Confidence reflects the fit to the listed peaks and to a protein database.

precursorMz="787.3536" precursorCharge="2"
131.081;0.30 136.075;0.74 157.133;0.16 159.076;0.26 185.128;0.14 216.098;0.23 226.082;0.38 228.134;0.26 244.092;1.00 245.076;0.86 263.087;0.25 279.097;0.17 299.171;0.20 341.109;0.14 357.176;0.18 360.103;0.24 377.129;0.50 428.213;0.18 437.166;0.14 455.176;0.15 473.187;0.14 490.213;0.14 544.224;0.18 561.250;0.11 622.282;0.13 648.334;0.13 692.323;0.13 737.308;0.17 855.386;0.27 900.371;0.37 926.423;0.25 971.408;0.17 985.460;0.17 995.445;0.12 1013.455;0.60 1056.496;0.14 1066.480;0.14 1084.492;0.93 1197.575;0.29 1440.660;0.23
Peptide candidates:
1. SAYDGKDYIALNED, 0.99
PTMs: none; Chemical formula: C68H100N16O27; Monoisotopic mass: 1572.6944 Da; Error: -1.1 ppm; Cleavages seen: 10 of 13; Source protein: HLA class I histocompatibility antigen, C alpha chain (HLA-C, P10321)
Identified fragments: 263.087 (y2 +ED); 377.129 (y3 +N); 490.213 (y4 +L); 561.250 (y5 +A); 159.076 (b2 +SA); 437.166 (b4 +YD); 622.282 (b6 +GK); 737.308 (b7 +D); 900.371 (b8 +Y); 1013.455 (b9 +I); 1084.492 (b10 +A); 1197.575 (b11 +L); 1440.660 (b13 +NE); 245.076 (y2-H2O); 360.103 (y3-NH3); 473.187 (y4-NH3); 544.224 (y5-NH3); 995.445 (b9-H2O); 1066.480 (b10-H2O); 131.081 (a2); 985.460 (a9); 1056.496 (a10); 157.133 (int(IA-CO)); 185.128 (int(IA)); 216.098 (int(NE-CO)); 226.082 (int(NE-H2O)); 228.134 (int(LN)); 244.092 (int(NE)); 279.097 (int(YD)); 299.171 (int(ALN)); 357.176 (int(LNE)); 428.213 (int(ALNE)); 136.075 (imm Y)

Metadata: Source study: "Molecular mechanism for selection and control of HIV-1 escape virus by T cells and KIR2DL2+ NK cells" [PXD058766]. The study covers Homo sapiens and Human immunodeficiency virus 1. Experimental condition: strain: CD4.221-C*12:02; material: B lymphoblastoid cells; treatment: HIV-1 NL4-3 infection; genotype: virus wild type; time: 3 days post infection; extract: HLA class I peptides (W6/32 immunoprecipitation); fraction: odd fraction pool. No protease step here; the peptides were measured undigested. Run on Q Exactive HF.